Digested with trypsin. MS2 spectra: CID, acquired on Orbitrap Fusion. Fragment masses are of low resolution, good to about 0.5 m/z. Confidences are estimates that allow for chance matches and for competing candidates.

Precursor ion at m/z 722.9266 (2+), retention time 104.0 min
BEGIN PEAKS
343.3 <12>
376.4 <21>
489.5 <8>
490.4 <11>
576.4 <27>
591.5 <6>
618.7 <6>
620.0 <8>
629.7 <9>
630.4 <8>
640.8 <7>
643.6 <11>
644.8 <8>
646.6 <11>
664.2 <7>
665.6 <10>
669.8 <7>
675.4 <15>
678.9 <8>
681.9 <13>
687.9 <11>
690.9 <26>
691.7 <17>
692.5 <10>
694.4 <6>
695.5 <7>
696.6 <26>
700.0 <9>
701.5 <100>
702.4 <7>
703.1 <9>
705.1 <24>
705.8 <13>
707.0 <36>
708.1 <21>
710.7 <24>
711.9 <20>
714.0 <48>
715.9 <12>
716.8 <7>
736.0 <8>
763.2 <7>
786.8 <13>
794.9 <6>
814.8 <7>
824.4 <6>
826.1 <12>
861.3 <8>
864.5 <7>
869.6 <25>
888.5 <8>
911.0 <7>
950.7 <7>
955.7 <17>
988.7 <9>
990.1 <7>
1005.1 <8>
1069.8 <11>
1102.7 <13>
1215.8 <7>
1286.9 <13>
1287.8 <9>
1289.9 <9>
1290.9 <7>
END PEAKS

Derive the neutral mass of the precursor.
Evaluating 2 × (m/z − 1.00728) gives 1443.839 Da.

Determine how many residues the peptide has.
Number of residues: 8.

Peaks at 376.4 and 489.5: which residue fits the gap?
Between the peaks lies a gap of 113.1, matching leucine or isoleucine (L/I), for which the residue mass is 113.1.

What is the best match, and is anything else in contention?
[TMT6plex]-LFTYDSIK[TMT6plex] (confidence 0.99)

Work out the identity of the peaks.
[(714.0, "p-H2O++"), (576.4, "y3"), (869.6, "b5"), (376.4, "y1"), (955.7, "y6"), (1102.7, "y7"), (343.3, "b1"), (1069.8, "b7"), (490.4, "b2"), (489.5, "y2"), (591.5, "b3")]